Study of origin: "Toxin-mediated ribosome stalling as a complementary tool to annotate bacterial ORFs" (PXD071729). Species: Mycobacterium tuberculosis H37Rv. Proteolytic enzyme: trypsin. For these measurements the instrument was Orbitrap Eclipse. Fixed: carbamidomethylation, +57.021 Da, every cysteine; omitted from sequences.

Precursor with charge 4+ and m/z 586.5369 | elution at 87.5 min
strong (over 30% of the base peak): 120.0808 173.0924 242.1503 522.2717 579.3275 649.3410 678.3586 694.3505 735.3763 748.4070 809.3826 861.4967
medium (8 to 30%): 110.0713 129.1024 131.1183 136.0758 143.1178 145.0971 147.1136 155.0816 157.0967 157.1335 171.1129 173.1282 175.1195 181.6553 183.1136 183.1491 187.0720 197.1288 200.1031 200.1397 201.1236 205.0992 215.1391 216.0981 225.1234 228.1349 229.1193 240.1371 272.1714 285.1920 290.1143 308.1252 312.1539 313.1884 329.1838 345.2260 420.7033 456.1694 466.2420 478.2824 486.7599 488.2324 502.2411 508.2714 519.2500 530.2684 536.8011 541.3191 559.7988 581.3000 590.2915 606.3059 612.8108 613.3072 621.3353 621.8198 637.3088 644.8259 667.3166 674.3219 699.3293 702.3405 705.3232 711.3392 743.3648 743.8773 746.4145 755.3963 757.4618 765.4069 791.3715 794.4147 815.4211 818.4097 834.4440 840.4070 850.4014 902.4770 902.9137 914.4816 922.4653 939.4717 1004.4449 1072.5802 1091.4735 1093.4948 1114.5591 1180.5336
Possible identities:
* LQSPLAEGSHADGSAIDDTW[Trp->Kynurenin]LR [uncertain]
Marked peaks:
809.3826 → y_6
242.1503 → b_2
694.3505 → y_5
579.3275 → y_4
175.1195 → y_1
110.0713 → imm. H
791.3715 → y_6-H2O
329.1838 → b_3
478.2824 → y_3
922.4653 → y_7
225.1234 → b_2-NH3
702.3405 → b_15-H2O++
902.9137 → y_17++
312.1539 → b_3-NH3
711.3392 → b_15++
216.0981 → internal GSA